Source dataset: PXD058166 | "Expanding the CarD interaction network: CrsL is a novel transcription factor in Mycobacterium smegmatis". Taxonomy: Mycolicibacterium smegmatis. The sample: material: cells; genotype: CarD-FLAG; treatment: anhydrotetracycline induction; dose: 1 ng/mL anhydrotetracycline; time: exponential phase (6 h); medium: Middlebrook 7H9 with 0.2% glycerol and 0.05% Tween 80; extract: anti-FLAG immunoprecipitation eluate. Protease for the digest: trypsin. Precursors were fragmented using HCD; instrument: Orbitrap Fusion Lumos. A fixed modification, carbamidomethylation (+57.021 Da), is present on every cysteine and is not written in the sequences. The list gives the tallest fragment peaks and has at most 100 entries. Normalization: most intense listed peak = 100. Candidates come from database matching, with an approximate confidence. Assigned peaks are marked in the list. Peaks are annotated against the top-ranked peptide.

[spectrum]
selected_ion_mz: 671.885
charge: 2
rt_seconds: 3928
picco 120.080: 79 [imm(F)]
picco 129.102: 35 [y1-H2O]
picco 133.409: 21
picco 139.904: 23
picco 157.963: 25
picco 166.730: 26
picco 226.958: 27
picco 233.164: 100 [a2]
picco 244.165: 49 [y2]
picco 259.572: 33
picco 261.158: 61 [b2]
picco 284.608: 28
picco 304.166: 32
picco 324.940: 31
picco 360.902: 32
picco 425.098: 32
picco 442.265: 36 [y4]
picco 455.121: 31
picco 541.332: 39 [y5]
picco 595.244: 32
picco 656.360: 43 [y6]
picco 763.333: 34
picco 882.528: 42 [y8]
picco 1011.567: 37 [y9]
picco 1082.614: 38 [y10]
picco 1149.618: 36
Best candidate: FLAELLDVPTPK, 0.99
Modifications: none
Molecular formula: C64H103N13O18
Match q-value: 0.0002
Taxon: Mycolicibacterium smegmatis
Precursor neutral mass: 1341.755 Da
Residues the ladder does not order: F1-L2, P9-T10, P11-K12